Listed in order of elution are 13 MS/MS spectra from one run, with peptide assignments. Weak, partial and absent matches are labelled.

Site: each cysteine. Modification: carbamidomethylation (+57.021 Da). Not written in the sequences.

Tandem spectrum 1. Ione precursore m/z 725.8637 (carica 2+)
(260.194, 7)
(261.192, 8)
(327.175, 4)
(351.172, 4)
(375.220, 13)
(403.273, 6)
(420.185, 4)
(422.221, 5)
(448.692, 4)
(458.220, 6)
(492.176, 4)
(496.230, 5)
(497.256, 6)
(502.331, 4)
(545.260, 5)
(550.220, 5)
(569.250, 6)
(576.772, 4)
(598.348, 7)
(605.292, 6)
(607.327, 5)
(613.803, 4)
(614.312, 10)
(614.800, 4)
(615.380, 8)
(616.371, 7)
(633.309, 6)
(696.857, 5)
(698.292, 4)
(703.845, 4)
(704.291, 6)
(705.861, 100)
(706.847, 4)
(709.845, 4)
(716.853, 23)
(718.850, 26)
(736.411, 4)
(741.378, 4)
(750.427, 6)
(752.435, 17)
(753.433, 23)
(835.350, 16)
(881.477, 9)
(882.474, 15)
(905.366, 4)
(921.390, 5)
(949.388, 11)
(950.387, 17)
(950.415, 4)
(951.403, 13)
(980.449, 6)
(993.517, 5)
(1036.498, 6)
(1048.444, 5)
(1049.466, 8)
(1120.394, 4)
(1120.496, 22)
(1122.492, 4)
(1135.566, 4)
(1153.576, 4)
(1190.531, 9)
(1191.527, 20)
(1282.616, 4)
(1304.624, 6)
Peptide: EITDQ[-17.0265]EHNVAALK
Confidence: 35%
Observed mass: 1449.713 Da
Ion assignments:
* 716.853 = p-H2O^2
* 1120.496 = b_10
* 1191.527 = b_11
* 950.387 = b_8
* 752.435 = y_7
* 881.477 = y_8
* 1049.466 = b_9
* 615.380 = y_6
* 260.194 = y_2
* 598.348 = y_6-NH3
* 1304.624 = b_12
* 545.260 = y_10-H2O^2

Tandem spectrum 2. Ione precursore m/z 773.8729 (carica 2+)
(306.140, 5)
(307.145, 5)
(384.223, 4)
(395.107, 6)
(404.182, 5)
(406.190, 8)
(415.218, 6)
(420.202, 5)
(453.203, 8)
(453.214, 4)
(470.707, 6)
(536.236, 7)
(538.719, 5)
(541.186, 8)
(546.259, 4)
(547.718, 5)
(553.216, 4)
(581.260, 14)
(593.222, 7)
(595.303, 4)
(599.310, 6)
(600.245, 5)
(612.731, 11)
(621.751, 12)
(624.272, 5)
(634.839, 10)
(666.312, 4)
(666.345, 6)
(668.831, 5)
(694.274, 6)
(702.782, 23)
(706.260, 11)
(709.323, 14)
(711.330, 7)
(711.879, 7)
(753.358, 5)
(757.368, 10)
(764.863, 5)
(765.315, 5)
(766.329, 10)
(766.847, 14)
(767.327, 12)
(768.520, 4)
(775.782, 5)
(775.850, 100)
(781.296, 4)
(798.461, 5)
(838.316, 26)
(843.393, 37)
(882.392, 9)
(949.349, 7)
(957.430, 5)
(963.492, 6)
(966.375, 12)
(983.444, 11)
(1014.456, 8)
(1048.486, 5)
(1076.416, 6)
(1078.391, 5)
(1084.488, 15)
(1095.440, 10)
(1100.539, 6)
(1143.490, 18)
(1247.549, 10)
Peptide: ISVYTTSNQAYGSR
Confidence: 75%
Observed mass: 1545.731 Da
Ion assignments:
* 1084.488 = y_10
* 983.444 = y_9
* 1247.549 = y_11
* 882.392 = y_8
* 1048.486 = b_10-NH3
* 764.863 = p-H2O^2

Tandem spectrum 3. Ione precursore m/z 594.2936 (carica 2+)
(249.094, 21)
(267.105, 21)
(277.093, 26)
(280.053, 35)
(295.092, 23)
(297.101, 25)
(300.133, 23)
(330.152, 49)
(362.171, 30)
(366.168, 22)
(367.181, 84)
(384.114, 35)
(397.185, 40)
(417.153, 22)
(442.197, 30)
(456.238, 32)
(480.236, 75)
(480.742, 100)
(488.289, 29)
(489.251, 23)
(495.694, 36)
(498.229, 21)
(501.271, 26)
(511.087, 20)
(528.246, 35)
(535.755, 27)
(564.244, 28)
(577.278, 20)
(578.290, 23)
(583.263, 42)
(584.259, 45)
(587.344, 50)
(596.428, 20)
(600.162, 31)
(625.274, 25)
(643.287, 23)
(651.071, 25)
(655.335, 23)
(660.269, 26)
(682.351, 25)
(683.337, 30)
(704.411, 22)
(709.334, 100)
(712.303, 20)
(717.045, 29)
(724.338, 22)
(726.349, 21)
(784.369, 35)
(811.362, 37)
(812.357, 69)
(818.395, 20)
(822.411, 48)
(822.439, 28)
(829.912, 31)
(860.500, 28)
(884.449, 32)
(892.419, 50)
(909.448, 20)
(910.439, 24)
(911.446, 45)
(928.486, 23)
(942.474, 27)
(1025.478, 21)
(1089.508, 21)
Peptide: VEHLMNSVMK
Confidence: 99%
Modifications: none
Error: -9.4 ppm
Cleavages seen: 7 of 9
Observed mass: 1186.573 Da
Peptide ends: one end was not made by the enzyme
Order taken from the database: V1-E2, M9-K10
Ion assignments:
* 709.334 = y_6
* 480.236 = y_8^2
* 892.419 = b_8-H2O
* 822.411 = y_7
* 397.185 = b_7-H2O^2
* 811.362 = b_7
* 535.755 = y_9-H2O^2
* 910.439 = b_8
* 578.290 = y_5
* 724.338 = b_6
* 366.168 = b_3

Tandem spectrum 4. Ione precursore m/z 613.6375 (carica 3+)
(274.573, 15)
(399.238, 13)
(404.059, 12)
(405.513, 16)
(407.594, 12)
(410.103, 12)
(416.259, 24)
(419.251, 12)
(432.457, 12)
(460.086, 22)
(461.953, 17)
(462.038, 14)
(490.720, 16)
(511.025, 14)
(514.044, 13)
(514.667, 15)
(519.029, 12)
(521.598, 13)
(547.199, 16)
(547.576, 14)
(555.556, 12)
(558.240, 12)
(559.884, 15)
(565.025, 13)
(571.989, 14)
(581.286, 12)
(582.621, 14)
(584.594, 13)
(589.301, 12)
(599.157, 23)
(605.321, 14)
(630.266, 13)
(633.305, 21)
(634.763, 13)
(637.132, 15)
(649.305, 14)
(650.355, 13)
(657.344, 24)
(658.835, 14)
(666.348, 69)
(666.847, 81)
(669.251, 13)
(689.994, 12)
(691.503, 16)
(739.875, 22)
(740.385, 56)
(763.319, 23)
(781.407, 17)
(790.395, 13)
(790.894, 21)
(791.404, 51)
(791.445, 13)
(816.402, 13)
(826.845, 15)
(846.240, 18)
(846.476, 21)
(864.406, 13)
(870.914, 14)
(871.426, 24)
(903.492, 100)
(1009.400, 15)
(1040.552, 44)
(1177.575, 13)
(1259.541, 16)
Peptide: VCTFPGHHGPVYALQR
Confidence: 99%
Modifications: only the fixed ones
Error: -7.6 ppm
Cleavages seen: 9 of 15
Observed mass: 1837.891 Da
Peptide ends: one end was not made by the enzyme
Order taken from the database: V1-C2, P5-G6, P10-V11, Y12-A13, L14-R16
Ion assignments:
* 903.492 = y_8
* 666.847 = y_12^2 iso1
* 666.348 = y_12^2
* 1040.552 = y_9
* 416.259 = y_3
* 739.875 = y_13^2
* 790.894 = y_14^2 iso1
* 846.476 = y_7
* 781.407 = y_14-H2O^2
* 790.395 = y_14^2
* 399.238 = y_3-NH3
* 650.355 = y_5
* 589.301 = y_10^2

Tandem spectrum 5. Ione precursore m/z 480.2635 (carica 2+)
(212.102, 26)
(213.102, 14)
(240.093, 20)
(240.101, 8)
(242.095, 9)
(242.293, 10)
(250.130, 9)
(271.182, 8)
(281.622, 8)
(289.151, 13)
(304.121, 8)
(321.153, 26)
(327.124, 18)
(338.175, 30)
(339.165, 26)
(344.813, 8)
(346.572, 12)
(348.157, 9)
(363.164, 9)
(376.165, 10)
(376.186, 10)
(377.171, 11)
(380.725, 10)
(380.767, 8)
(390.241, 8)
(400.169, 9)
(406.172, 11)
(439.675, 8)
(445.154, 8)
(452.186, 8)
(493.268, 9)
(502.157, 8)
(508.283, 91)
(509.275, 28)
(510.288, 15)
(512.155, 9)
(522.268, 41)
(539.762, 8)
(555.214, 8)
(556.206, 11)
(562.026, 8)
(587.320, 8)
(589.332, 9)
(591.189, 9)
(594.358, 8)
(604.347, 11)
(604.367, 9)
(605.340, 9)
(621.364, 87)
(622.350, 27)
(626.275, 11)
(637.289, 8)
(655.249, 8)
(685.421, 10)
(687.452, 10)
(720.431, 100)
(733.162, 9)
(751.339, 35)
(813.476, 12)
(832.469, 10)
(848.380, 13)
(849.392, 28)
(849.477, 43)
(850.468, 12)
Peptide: QE[-18.0106]VLGLYR
Confidence: 65%
Observed mass: 958.512 Da
Ion assignments:
* 720.431 = y_6
* 508.283 = y_4
* 621.364 = y_5
* 338.175 = y_2
* 509.275 = b_5
* 622.350 = b_6
* 321.153 = b_3-H2O
* 212.102 = a_2
* 339.165 = b_3
* 604.347 = b_6-H2O
* 594.358 = a_6
* 240.101 = b_2

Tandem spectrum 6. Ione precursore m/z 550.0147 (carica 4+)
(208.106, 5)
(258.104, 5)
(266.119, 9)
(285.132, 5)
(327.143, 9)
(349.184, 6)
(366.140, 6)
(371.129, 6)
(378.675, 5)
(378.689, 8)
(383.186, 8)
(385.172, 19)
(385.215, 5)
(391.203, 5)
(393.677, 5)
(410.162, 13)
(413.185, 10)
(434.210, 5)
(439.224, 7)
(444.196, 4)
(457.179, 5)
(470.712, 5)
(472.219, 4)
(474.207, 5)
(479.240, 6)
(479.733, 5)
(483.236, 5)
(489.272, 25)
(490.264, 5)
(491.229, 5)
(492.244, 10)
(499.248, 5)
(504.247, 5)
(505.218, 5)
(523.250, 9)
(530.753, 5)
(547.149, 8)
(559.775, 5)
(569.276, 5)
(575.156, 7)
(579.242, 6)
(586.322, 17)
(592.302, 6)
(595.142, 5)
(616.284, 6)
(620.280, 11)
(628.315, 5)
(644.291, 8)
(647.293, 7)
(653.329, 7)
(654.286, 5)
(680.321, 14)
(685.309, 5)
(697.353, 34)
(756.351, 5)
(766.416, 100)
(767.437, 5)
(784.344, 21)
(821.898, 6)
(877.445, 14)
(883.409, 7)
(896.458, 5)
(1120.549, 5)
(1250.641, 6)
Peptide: SFFHQHYLGGQEPT[-18.0106]PSNIR
Confidence: 40%
Observed mass: 2196.030 Da
Ion assignments:
* 766.416 = y_7
* 489.272 = y_4
* 784.344 = b_6
* 586.322 = y_5
* 877.445 = y_8-H2O
* 439.224 = y_8-H2O^2
* 647.293 = b_5
* 592.302 = int PT[-18.0106]PSNI
* 1250.641 = y_12
* 474.207 = b_7^2
* 569.276 = y_11^2
* 385.215 = y_3-NH3
* 530.753 = b_8^2
* 756.351 = a_6

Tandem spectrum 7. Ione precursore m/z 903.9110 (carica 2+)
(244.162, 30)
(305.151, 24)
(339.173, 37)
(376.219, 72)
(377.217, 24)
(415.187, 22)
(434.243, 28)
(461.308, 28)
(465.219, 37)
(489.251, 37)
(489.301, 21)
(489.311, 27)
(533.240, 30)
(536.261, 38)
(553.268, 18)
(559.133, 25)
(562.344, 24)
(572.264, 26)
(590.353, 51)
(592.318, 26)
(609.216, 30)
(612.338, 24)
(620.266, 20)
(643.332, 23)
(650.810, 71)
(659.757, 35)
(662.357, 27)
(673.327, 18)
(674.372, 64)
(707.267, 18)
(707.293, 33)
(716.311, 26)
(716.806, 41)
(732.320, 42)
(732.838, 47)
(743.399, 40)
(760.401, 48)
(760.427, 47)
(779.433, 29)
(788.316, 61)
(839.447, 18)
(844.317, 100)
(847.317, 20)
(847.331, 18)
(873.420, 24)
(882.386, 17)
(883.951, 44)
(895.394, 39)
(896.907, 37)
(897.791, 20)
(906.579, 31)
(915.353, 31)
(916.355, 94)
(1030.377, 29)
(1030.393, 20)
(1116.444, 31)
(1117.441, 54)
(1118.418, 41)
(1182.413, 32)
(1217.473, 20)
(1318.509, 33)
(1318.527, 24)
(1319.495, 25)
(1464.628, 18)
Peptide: VYLLTTSNAPYCMHH
Confidence: 80%
Observed mass: 1805.807 Da
Ion assignments:
* 844.317 = y_6
* 376.219 = b_3
* 590.353 = b_5
* 760.427 = b_7-H2O
* 716.806 = y_12^2 iso1
* 895.394 = p-NH3^2
* 659.757 = y_11^2
* 707.293 = y_12-H2O^2
* 915.353 = y_7
* 1116.444 = y_9
* 461.308 = a_4
* 489.311 = b_4
* 716.311 = y_12^2
* 1318.527 = y_11
* 1217.473 = y_10

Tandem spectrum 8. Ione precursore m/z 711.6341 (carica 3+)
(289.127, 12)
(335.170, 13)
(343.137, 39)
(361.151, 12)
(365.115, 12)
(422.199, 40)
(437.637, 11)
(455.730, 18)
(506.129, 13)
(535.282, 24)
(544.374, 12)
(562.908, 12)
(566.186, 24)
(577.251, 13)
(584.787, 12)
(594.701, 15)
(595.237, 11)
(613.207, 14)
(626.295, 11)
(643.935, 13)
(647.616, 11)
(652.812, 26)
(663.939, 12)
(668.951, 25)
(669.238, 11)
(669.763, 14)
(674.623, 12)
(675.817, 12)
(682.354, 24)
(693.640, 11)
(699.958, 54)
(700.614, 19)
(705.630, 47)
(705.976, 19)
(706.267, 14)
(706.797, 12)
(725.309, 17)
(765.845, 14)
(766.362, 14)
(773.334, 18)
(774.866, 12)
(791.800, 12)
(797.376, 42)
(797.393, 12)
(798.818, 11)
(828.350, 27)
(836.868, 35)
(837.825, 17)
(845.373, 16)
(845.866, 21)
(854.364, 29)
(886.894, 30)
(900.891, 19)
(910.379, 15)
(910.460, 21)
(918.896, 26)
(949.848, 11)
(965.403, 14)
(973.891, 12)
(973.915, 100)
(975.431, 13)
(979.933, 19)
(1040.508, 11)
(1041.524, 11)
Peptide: GEE[-18.0106]QCQDHQELDFISGMK
Confidence: 60%
Alternatives: GEEQCQD[-18.0106]HQELDFISGMK [20%]; GE[-18.0106]EQCQDHQELDFISGMK [5%]
Observed mass: 2131.880 Da
Ion assignments (top candidate):
* 973.915 = y_16^2
* 705.630 = p-H2O^3
* 422.199 = y_4
* 854.364 = y_14^2
* 652.812 = y_11^2
* 682.354 = y_6
* 535.282 = y_5
* 845.866 = y_14-NH3^2
* 910.460 = y_8
* 455.730 = y_8^2
* 845.373 = y_14-H2O^2
* 765.845 = y_13-NH3^2
* 965.403 = y_16-NH3^2
* 335.170 = y_3
* 797.393 = y_7

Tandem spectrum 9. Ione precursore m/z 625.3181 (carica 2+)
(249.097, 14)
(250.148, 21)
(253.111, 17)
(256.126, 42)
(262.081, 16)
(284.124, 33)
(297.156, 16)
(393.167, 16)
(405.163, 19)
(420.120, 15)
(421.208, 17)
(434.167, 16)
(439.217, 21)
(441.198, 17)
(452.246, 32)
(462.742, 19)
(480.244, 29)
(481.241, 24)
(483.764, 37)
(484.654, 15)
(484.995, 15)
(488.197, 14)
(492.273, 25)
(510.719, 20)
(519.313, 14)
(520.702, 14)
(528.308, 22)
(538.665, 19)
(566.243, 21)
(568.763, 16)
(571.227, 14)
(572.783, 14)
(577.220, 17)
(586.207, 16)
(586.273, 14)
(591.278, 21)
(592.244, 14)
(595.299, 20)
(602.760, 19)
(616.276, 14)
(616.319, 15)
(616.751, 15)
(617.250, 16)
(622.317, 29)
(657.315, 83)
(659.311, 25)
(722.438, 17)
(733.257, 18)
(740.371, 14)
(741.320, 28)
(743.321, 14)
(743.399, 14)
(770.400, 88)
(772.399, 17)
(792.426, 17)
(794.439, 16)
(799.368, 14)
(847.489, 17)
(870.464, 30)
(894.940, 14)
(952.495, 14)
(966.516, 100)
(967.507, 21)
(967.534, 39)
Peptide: AT[-18.0106]EPVIAFYEK
Confidence: 25%
Alternatives: ATE[-18.0106]PVIAFYEK [10%]
Observed mass: 1248.622 Da
Ion assignments (top candidate):
* 966.516 = y_8
* 770.400 = y_6
* 657.315 = y_5
* 256.126 = a_3
* 483.764 = y_8^2
* 284.124 = b_3
* 452.246 = a_5
* 480.244 = b_5
* 439.217 = y_3
* 421.208 = y_3-H2O
* 616.319 = p-H2O^2
* 586.273 = y_4

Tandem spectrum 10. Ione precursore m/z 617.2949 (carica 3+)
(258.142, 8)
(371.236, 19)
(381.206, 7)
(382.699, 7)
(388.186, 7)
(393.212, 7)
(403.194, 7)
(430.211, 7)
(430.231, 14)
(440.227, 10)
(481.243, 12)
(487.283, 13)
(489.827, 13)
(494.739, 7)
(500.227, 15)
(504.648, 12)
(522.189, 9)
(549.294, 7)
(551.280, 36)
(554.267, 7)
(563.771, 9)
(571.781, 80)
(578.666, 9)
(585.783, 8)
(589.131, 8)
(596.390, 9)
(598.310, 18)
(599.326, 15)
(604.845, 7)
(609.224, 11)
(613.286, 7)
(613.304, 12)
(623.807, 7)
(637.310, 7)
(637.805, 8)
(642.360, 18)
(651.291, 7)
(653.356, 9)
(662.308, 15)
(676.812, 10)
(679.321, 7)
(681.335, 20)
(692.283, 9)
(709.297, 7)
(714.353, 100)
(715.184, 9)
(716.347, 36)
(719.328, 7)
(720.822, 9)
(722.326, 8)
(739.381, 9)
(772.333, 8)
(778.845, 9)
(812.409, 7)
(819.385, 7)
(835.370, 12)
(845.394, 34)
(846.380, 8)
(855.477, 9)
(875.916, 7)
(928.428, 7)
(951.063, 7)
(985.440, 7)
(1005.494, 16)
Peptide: TIRPMDMET[-18.0106]IEASVM[+15.9949]K
Confidence: 20%
Alternatives: TIRPMDME[-18.0106]TIEASVM[+15.9949]K [10%]; TIRPMDMETIE[-18.0106]ASVM[+15.9949]K [10%]
Observed mass: 1848.863 Da
Ion assignments (top candidate):
* 714.353 = b_6
* 551.280 = y_5
* 845.394 = b_7
* 371.236 = b_3
* 662.308 = y_6-H2O
* 500.227 = int RPMD
* 599.326 = b_5
* 487.283 = y_5-CH4SO
* 676.812 = b_12-H2O^2
* 720.822 = b_13-NH3^2
* 585.783 = b_10^2
* 258.142 = int ASV
* 393.212 = y_3
* 430.211 = y_8-NH3^2

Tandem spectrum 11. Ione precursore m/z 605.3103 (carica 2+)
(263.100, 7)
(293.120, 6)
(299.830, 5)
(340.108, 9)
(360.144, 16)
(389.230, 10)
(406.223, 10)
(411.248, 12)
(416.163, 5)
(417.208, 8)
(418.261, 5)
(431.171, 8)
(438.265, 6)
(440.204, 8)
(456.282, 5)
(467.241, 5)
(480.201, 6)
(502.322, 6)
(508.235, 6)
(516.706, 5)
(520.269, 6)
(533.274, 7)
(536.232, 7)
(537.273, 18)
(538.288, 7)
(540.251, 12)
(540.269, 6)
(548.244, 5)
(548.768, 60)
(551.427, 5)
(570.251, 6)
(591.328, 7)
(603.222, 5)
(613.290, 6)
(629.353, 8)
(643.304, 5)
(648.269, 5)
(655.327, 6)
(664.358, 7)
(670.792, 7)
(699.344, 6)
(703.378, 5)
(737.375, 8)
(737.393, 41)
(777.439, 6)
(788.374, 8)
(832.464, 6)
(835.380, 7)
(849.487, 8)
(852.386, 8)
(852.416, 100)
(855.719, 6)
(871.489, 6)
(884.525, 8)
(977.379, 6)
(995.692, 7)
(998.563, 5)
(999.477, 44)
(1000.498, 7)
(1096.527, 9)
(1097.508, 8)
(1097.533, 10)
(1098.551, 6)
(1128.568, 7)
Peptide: LPFDSLNTFR
Confidence: 99%
Modifications: none
Error: -10.7 ppm
Cleavages seen: 5 of 9
Observed mass: 1208.606 Da
Peptide ends: one end was not made by the enzyme
Order taken from the database: S5-L6, N7-R10
Ion assignments:
* 852.416 = y_7
* 548.768 = y_9^2
* 999.477 = y_8
* 737.393 = y_6
* 537.273 = y_4
* 540.251 = y_9-NH3^2
* 1097.533 = y_9 iso1
* 1096.527 = y_9
* 835.380 = y_7-NH3
* 263.100 = int FD

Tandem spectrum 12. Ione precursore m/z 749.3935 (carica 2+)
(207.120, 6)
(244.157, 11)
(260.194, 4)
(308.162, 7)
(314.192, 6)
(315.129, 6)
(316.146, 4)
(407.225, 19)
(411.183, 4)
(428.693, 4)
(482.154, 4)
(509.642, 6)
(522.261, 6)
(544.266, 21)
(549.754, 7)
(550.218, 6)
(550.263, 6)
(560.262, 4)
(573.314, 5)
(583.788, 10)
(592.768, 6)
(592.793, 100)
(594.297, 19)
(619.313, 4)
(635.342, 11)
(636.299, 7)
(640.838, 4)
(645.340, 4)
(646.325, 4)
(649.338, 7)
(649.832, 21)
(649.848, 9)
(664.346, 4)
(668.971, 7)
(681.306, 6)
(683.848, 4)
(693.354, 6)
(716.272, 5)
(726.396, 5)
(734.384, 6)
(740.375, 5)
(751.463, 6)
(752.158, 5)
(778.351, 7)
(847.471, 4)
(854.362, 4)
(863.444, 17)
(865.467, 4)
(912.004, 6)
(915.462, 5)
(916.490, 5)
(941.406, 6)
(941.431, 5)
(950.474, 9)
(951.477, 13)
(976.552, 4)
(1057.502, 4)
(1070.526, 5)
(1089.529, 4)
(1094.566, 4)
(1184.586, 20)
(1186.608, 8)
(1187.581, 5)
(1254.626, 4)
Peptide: LSIPHSDLLDYPK
Confidence: 99%
Modifications: none
Error: -10.0 ppm
Cleavages seen: 7 of 12
Observed mass: 1496.772 Da
Peptide ends: one end was not made by the enzyme
Order taken from the database: L1-S2, D7-D10, P12-K13
Ion assignments:
* 592.793 = y_10^2
* 544.266 = y_9^2
* 1184.586 = y_10
* 407.225 = y_3
* 863.444 = y_7
* 635.342 = b_6
* 583.788 = y_10-H2O^2
* 950.474 = y_8
* 649.338 = y_11^2
* 1254.626 = b_11
* 683.848 = y_12-H2O^2
* 316.146 = int SDL

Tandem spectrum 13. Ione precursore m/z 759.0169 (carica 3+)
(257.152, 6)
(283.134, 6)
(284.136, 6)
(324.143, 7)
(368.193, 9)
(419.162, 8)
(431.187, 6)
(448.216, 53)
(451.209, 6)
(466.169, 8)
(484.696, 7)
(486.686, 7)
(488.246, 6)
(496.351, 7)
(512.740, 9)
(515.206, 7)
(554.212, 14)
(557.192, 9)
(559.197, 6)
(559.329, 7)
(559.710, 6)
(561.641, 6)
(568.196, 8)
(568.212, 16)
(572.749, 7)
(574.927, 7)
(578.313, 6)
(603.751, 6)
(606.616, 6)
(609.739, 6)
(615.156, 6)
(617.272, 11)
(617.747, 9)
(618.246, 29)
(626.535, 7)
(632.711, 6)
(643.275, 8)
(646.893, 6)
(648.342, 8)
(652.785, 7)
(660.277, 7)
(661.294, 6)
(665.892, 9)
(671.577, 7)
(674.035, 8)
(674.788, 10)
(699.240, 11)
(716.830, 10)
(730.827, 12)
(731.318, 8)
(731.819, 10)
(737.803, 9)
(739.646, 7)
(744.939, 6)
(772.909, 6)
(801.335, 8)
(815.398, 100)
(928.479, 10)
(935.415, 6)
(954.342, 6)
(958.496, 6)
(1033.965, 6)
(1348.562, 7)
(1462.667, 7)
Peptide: GQHCDTWSYVLIPAAQPGQF
Confidence: 90%
Modifications: only the fixed ones
Error: -10.5 ppm
Cleavages seen: 7 of 19
Observed mass: 2274.029 Da
Peptide ends: one end was not made by the enzyme
Order taken from the database: G1-T6, W7-S8, P13-Q16, P17-F20
Ion assignments:
* 815.398 = y_8
* 448.216 = y_4
* 568.212 = b_9^2
* 730.827 = b_12^2
* 699.240 = b_6
* 928.479 = y_9
* 617.747 = b_10^2
* 486.686 = b_8^2
* 954.342 = b_8-H2O
* 431.187 = y_4-NH3

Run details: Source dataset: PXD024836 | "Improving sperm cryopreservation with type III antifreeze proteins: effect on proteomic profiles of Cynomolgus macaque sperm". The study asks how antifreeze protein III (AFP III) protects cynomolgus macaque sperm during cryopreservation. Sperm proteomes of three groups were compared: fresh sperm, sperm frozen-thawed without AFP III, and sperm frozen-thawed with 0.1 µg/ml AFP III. Recorded for this sample: organism: Macaca fascicularis; material: sperm. The enzyme used for digestion was trypsin. Analysis was carried out on timsTOF Pro.